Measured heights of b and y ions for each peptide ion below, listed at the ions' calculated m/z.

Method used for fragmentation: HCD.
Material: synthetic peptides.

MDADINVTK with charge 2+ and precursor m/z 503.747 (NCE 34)
147.113 [1000] (y1)
247.075 [447] (b2)
248.160 [70] (y2)
318.112 [59] (b3)
347.229 [61] (y3)
433.139 [27] (b4)
461.272 [56] (y4)
574.356 [62] (y5)
689.383 [48] (y6)
760.420 [116] (y7)
875.447 [183] (y8)

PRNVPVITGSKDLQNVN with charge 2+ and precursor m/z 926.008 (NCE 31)
133.061 [60] (y1)
254.161 [90] (b2)
346.172 [70] (y3)
368.204 [100] (b3)
467.272 [650] (b4)
474.231 [80] (y4)
564.325 [40] (b5)
587.315 [40] (y5)
632.854 [240] (b12++)
663.394 [520] (b6)
689.396 [170] (b13++)
753.425 [600] (b14++)
776.478 [710] (b7)
810.447 [680] (b15++)
830.437 [70] (y7)
859.981 [1000] (b16++)
877.525 [310] (b8)
934.547 [120] (b9)
1021.579 [150] (b10)
1075.538 [120] (y10)
1149.674 [200] (b11)
1188.622 [40] (y11)
1264.701 [340] (b12)
1377.785 [140] (b13)
1384.743 [90] (y13)
1505.844 [90] (b14)

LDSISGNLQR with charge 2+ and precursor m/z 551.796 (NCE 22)
175.119 [50] (y1)
229.118 [280] (b2)
303.178 [60] (y2)
316.150 [230] (b3)
337.683 [10] (y6++)
394.225 [10] (y7++)
416.262 [30] (y3)
429.234 [120] (b4)
437.741 [120] (y8++)
495.254 [20] (y9++)
516.266 [50] (b5)
530.305 [40] (y4)
587.326 [310] (y5)
674.358 [1000] (y6)
787.442 [110] (y7)
800.415 [10] (b8)
874.474 [330] (y8)
928.473 [10] (b9)
989.501 [90] (y9)

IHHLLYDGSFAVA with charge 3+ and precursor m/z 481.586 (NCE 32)
189.123 [508] (y2)
251.150 [254] (b2)
388.209 [349] (b3)
389.224 [127] (b6++)
446.737 [365] (b7++)
475.248 [492] (b8++)
501.293 [286] (b4)
518.764 [1000] (b9++)
592.298 [238] (b10++)
614.377 [476] (b5)
627.817 [79] (b11++)
777.441 [333] (b6)
892.468 [222] (b7)
949.489 [238] (b8)
1036.521 [889] (b9)
1183.589 [111] (b10)

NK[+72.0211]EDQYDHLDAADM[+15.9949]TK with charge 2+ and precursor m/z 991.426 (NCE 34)
147.113 [266] (y1)
248.160 [263] (y2)
315.166 [1000] (b2)
395.196 [230] (y3)
444.209 [315] (b3)
510.223 [138] (y4)
559.236 [139] (b4)
581.260 [174] (y5)
652.297 [198] (y6)
767.324 [216] (y7)
880.408 [123] (y8)
1017.467 [180] (y9)
1132.494 [112] (y10)
1215.528 [116] (b9)
1330.555 [92] (b10)
1587.656 [66] (b13)

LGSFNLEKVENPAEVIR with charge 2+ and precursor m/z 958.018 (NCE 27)
171.113 [30] (b2)
175.119 [280] (y1)
258.145 [110] (b3)
288.203 [100] (y2)
387.271 [210] (y3)
516.314 [70] (y4)
519.256 [160] (b5)
577.830 [40] (y10++)
616.320 [40] (b11++)
632.340 [150] (b6)
684.404 [560] (y6)
755.915 [230] (y13++)
761.383 [220] (b7)
764.886 [30] (b14++)
798.447 [470] (y7)
814.420 [30] (b15++)
829.449 [170] (y14++)
872.965 [160] (y15++)
889.478 [160] (b8)
901.476 [170] (y16++)
927.489 [1000] (y8)
988.546 [410] (b9)
1026.558 [900] (y9)
1117.589 [210] (b10)
1154.653 [770] (y10)
1231.632 [200] (b11)
1283.695 [650] (y11)
1396.779 [190] (y12)
1510.822 [140] (y13)
1528.764 [30] (b14)
1657.891 [30] (y14)
1740.917 [40] (b16)

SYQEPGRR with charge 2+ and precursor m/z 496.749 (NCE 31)
175.119 [720] (y1)
243.151 [1000] (y4++)
251.103 [310] (b2)
307.672 [70] (y5++)
371.701 [240] (y6++)
379.161 [260] (b3)
453.233 [220] (y7++)
485.294 [840] (y4)
508.204 [150] (b4)
614.337 [180] (y5)
742.395 [140] (y6)
818.379 [220] (b7)

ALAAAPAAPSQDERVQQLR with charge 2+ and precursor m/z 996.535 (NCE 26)
175.119 [233] (y1)
256.166 [163] (b3)
288.203 [116] (y2)
327.203 [186] (b4)
398.240 [163] (b5)
566.330 [140] (b7)
637.367 [279] (b8)
797.918 [465] (y14++)
799.490 [209] (y6)
833.437 [163] (y15++)
868.956 [116] (y16++)
928.532 [1000] (y7)
1064.537 [465] (b12)
1355.703 [140] (y11)
1594.830 [186] (y14)
1817.950 [186] (b18)

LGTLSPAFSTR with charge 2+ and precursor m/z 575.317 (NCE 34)
171.113 [82] (b2)
175.119 [76] (y1)
272.160 [180] (b3)
276.167 [14] (y2)
339.682 [104] (y6++)
363.199 [46] (y3)
383.198 [22] (y7++)
385.245 [5] (b4)
472.277 [14] (b5)
510.267 [86] (y4)
581.304 [91] (y5)
678.357 [1000] (y6)
765.389 [775] (y7)
878.473 [211] (y8)
979.521 [65] (y9)
1036.542 [169] (y10)

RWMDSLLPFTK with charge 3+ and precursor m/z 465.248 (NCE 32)
147.113 [90] (y1)
246.644 [200] (y4++)
248.160 [400] (y2)
303.186 [20] (y5++)
338.647 [10] (b5++)
343.188 [20] (b2)
395.229 [190] (y3)
474.228 [50] (b3)
492.282 [1000] (y4)
589.255 [380] (b4)
605.366 [220] (y5)
676.287 [640] (b5)
718.450 [40] (y6)
789.371 [690] (b6)
805.482 [20] (y7)
902.455 [40] (b7)

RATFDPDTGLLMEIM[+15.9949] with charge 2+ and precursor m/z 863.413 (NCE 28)
166.053 [900] (y1)
279.137 [1000] (y2)
329.193 [20] (b3)
408.180 [110] (y3)
476.262 [60] (b4)
481.222 [20] (b9++)
537.764 [320] (b10++)
539.220 [220] (y4)
591.289 [590] (b5)
594.306 [650] (b11++)
652.304 [130] (y5)
659.827 [150] (b12++)
724.348 [240] (b13++)
780.890 [40] (b14++)
803.368 [110] (b7)
904.416 [100] (b8)
961.437 [200] (b9)
1074.521 [600] (b10)
1135.537 [50] (y10)
1187.605 [570] (b11)
1318.646 [300] (b12)
1447.689 [550] (b13)
1560.773 [140] (b14)

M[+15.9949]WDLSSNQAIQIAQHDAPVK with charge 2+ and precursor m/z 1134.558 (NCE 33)
147.113 [179] (y1)
334.122 [778] (b2)
343.234 [399] (y3)
414.271 [361] (y4)
449.149 [1000] (b3)
529.298 [162] (y5)
562.233 [225] (b4)
666.357 [252] (y6)
794.416 [138] (y7)
865.453 [433] (y8)
978.537 [307] (y9)
1106.595 [293] (y10)
1219.679 [217] (y11)
1290.716 [121] (y12)
1619.850 [144] (y15)

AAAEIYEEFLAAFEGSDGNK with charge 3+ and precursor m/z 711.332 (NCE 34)
143.081 [306] (b2)
147.113 [165] (y1)
214.119 [166] (b3)
261.156 [115] (y2)
318.177 [344] (y3)
343.161 [249] (b4)
427.188 [97] (y8++)
433.204 [108] (y4)
456.245 [141] (b5)
520.236 [106] (y5)
577.258 [1000] (y6)
619.309 [98] (b6)
706.300 [583] (y7)
748.351 [92] (b7)
853.369 [599] (y8)
877.394 [334] (b8)
895.418 [43] (y16++)
924.406 [525] (y9)
995.443 [488] (y10)
995.457 [488] (y18++)
1024.462 [332] (b9)
1108.527 [94] (y11)
1137.546 [84] (b10)
1208.583 [33] (b11)

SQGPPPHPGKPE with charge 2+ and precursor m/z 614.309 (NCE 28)
216.098 [620] (b2)
245.113 [950] (y2)
273.119 [210] (b3)
370.172 [20] (b4)
373.208 [30] (y3)
429.727 [70] (y8++)
430.230 [50] (y4)
467.225 [30] (b5)
478.253 [620] (y9++)
492.257 [40] (b10++)
506.764 [1000] (y10++)
527.282 [540] (y5)
540.783 [60] (b11++)
570.793 [70] (y11++)
664.341 [40] (y6)
701.337 [460] (b7)
761.394 [110] (y7)
798.389 [20] (b8)
855.411 [30] (b9)
858.447 [260] (y8)
955.500 [250] (y9)
983.506 [540] (b10)
1012.521 [810] (y10)